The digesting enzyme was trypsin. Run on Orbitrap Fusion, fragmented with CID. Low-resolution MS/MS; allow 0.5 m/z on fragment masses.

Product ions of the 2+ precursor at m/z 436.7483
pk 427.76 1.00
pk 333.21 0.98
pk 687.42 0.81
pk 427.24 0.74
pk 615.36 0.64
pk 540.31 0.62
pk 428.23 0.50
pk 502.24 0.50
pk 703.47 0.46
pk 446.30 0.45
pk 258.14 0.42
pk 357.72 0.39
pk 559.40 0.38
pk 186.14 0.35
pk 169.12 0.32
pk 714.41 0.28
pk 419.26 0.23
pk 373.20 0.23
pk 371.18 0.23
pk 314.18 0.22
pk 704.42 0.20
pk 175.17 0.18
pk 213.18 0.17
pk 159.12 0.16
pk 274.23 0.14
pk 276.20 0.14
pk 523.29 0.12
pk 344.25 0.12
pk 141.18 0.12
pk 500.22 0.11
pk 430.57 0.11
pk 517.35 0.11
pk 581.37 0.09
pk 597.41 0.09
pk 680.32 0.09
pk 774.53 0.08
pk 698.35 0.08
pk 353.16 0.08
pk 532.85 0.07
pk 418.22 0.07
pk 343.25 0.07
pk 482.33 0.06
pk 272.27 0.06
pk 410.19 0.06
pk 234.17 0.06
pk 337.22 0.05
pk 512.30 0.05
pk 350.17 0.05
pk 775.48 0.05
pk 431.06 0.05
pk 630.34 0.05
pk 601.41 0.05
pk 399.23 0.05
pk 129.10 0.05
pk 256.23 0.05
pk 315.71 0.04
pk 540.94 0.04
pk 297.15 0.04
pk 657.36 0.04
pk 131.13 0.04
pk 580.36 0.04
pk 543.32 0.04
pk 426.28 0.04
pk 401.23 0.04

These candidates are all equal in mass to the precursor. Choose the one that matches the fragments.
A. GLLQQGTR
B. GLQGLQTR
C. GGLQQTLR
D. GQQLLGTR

D, peptide GQQLLGTR. Count the b and y ions that match: 6 for A, 5 for B, 3 for C and 13 for D.

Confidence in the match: secure
What each peak is: b2-NH3 at 169.12 | y1 at 175.17 | b2 at 186.14 | y2 at 276.20 | b3-NH3 at 297.15 | b3 at 314.18 | y3 at 333.21 | y6^2 at 344.25 | b4-NH3 at 410.19 | b4 at 427.24 | parent-H2O^2 at 427.76 | y4 at 446.30 | a5 at 512.30 | b5-NH3 at 523.29 | b5 at 540.31 | y5 at 559.40 | b6-NH3 at 580.36 | b6 at 597.41 | b7-H2O at 680.32 | y6 at 687.42 | b7 at 698.35